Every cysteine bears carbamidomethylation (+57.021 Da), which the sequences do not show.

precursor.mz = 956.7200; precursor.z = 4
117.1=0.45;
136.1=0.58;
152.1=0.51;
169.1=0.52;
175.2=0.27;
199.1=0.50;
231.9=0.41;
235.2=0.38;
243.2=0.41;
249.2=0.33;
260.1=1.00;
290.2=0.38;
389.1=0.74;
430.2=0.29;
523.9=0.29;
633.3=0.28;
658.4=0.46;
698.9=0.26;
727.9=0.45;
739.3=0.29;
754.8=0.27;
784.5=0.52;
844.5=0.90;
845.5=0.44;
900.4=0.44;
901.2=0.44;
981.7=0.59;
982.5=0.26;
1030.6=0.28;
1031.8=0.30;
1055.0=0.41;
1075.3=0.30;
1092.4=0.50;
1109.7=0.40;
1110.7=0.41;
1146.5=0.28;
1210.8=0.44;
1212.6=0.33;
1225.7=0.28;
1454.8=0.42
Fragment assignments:
y1: 175.2
y6: 658.4
y8: 844.5
y9: 981.7
y10: 1109.7
y11: 1210.8
y12++: 698.9
y28+++: 1030.6
b2: 260.1
b3: 389.1
y7-H2O: 739.3
y24+++ or y16++: 901.2
Y immonium: 136.1
y8 M+1: 845.5
y9 M+1: 982.5
Top hit: VCEYIAETSAHDKTASFLYALGWTQHSVGAQNIR
ID confidence: fairly confident, 90%
PTMs: only the fixed ones
Theoretical neutral mass: 3822.8424 Da
Precursor mass error: +2.2 ppm
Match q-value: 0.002
Source protein: Formate dehydrogenase-O major subunit (fdoG, P32176)
Protein positions: 390-423

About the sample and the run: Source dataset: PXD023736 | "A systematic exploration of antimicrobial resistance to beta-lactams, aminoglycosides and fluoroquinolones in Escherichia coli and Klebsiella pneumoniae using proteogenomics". The sample analysed here came from Escherichia coli. Clinical Escherichia coli and Klebsiella pneumoniae isolates were profiled by whole genome sequencing, broth microdilution susceptibility testing and shotgun proteomics to see which antimicrobial resistance proteins can be detected by LC-MS/MS and explain resistance to beta-lactams, aminoglycosides and fluoroquinolones. Protein abundances, including porins, were compared between resistant and susceptible isolates. Experimental condition: material: cell pellet; medium: Mueller-Hinton II broth; time: overnight culture. The peptides result from digestion with trypsin. Setup: Orbitrap Fusion Lumos, HCD. Fragment m/z values are accurate only to about 0.5.